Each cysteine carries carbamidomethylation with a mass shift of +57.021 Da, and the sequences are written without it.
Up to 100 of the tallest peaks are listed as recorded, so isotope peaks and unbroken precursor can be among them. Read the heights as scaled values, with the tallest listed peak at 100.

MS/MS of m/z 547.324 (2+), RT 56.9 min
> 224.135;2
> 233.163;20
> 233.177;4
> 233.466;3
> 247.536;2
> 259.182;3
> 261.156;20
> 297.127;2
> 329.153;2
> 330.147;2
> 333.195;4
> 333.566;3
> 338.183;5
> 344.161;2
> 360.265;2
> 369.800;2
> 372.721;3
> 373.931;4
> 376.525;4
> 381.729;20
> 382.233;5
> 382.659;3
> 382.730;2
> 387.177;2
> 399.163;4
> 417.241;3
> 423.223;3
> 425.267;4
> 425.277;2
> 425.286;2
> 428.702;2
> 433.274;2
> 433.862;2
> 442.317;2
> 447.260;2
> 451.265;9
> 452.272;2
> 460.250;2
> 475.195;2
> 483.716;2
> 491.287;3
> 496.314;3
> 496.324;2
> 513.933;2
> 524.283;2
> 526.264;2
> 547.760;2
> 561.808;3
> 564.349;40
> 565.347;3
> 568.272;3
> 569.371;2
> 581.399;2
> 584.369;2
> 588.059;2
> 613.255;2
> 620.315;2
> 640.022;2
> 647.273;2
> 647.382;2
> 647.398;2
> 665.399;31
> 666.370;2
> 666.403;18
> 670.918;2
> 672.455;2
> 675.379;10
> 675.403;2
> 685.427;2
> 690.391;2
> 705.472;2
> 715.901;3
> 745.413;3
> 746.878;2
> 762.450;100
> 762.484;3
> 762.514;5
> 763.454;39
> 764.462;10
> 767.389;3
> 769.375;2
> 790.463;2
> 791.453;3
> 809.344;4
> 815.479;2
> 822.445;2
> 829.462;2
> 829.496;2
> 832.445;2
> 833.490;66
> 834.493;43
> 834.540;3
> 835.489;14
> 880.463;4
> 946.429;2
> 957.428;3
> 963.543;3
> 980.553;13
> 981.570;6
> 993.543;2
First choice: LFAPTLIYR
Est. probability: 99%
Mods: none
Elemental formula: C54H84N12O12
Intensity explained: 72%
Backbone bonds with an ion: 7 of 8
Source protein: Sterol O-acyltransferase 1 (SOAT1, P35610)
Residues: 301-309
Measured neutral mass: 1092.633 Da
Peak identities:
m/z 233.163: a2
m/z 261.156: b2
m/z 338.183: y2
m/z 372.721: y6-18^2
m/z 381.729: y6^2
m/z 382.233: y6^2 13C
m/z 417.241: y7^2
m/z 425.277: internal PTLI
m/z 451.265: y3
m/z 452.272: y3 13C
m/z 491.287: internal TLIY
m/z 564.349: y4
m/z 565.347: y4 13C
m/z 647.382: y5-18
m/z 665.399: y5
m/z 666.403: y5 13C
m/z 745.413: y6-17
m/z 762.450: y6
m/z 763.454: y6 13C
m/z 764.462: y6 13C2
m/z 815.479: y7-18
m/z 833.490: y7
m/z 834.493: y7 13C
m/z 835.489: y7 13C2
m/z 963.543: y8-17
m/z 980.553: y8

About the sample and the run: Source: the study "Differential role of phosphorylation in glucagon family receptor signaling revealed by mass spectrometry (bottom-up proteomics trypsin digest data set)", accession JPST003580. Species: Homo sapiens. The sample: strain: FreeStyle 293-F; material: cells; treatment: biotinylated GCGR agonist; dose: 1 µM; time: 10 min. Digested with trypsin.